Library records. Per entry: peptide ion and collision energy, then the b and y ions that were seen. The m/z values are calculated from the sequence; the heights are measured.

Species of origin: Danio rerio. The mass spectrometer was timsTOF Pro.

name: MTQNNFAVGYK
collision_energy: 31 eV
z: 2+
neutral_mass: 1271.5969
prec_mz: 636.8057
mzs: [233.095,310.176,361.154,367.198,466.266,475.197,537.303,589.240,684.372,736.308,798.414,807.345,912.457,1040.516,1141.564]
intensities: [322,329,68,356,540,274,958,253,527,157,561,253,999,178,62]
assignment: ["b2","y2","b3","y3","y4","b4","y5","b5","y6","b6","y7","b7","y8","y9","y10"]

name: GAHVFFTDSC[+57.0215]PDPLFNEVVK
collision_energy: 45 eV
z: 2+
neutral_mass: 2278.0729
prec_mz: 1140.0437
mzs: [512.262,659.330,760.378,875.405,945.540,1122.467]
intensities: [519,999,480,192,768,403]
assignment: ["b5","b6","b7","b8","y8","b10"]

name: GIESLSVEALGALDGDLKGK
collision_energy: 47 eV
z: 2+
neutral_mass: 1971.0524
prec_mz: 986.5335
mzs: [300.155,387.187,445.313,500.271,587.304,617.362,686.372,732.389,845.473,886.452,973.531,1056.557,1086.615,1157.652]
intensities: [574,957,701,234,446,978,999,489,298,234,425,744,744,234]
assignment: ["b3","b4","y4","b5","b6","y6","b7","y7","y8","b9","y10","b11","y11","y12"]

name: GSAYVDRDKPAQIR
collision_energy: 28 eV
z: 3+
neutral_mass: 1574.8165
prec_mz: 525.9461
mzs: [292.679,414.240,416.262,487.299,492.291,545.270,549.804,584.352,599.339,680.870,712.446,716.389,827.473,864.385,992.480]
intensities: [529,437,311,227,798,470,588,386,999,974,168,227,193,101,76]
assignment: ["y5++","y7++","y3","y4","y8++","b10++","y9++","y5","y10++","y11++","y6","y12++","y7","b8","b9"]

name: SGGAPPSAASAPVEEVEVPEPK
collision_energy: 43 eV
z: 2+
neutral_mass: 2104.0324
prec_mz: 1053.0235
mzs: [244.166,273.119,370.172,467.225,470.261,554.257,569.329,625.294,696.331,698.372,783.363,797.440,854.400,926.483,1050.521,1055.526,1251.647,1308.607,1322.684,1480.753]
intensities: [95,100,121,98,73,89,32,68,70,118,43,32,87,66,37,999,59,32,37,77]
assignment: ["y2","b4","b5","b6","y4","b7","y5","b8","b9","y6","b10","y7","b11","y8","b13","y9","y11","b15","y12","y14"]